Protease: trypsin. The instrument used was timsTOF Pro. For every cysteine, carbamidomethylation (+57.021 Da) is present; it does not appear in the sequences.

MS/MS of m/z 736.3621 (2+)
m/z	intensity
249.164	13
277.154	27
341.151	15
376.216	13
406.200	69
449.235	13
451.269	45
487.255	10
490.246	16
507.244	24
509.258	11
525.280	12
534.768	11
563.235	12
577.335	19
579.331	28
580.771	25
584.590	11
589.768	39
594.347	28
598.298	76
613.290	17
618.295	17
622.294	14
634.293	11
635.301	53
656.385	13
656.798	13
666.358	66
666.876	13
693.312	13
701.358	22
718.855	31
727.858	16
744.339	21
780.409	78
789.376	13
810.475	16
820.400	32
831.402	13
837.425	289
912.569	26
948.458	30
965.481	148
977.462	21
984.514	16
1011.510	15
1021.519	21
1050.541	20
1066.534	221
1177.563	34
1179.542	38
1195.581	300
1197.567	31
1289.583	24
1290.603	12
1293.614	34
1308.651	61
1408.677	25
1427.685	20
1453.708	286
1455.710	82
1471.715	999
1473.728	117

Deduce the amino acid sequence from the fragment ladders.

The precursor m/z of 736.3621 at charge 2+ translates to a neutral mass of 1470.710 Da.

Reading the y ions from the C-terminus, with water plus a proton (19.018) as the start:
y? 451.269: +432.251 = a gap, not read here
y? 579.331: +128.062 = Q
y? 666.358: +87.027 = S
y? 780.409: +114.051 = N
y? 837.425: +57.016 = G
y? 965.481: +128.056 = Q
y? 1066.534: +101.053 = T
y? 1195.581: +129.047 = E
y? 1308.651: +113.070 = L/I
MH+ exceeds the last y ion by 163.07, corresponding to Y

b series, read from the N-terminus, beginning at a proton (1.007):
b2 277.154: +276.147 = a mass that would fit L/I + Y
b3 406.200: +129.046 = E
b4 507.244: +101.044 = T
b5 635.301: +128.057 = Q

Sequence with mass gaps: YLETQGNSQ[gap 432.251]. I and L are not distinguished.

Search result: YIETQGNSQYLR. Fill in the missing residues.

YLR weighs 432.249, for the gap of 432.251.
Total: 1470.710 Da calculated, 1470.710 Da from the precursor.

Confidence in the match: confident
Fragment matches: [(249.16, "a2"), (277.15, "b2"), (406.20, "b3"), (451.27, "y3"), (507.24, "b4"), (579.33, "y4"), (589.77, "y10-NH3²⁺"), (598.30, "y10²⁺"), (635.30, "b5"), (666.36, "y5"), (727.86, "parent-NH3²⁺"), (780.41, "y6"), (820.40, "y7-NH3"), (837.43, "y7"), (948.46, "y8-NH3"), (965.48, "y8"), (1066.53, "y9"), (1177.56, "y10-H2O"), (1195.58, "y10"), (1308.65, "y11")]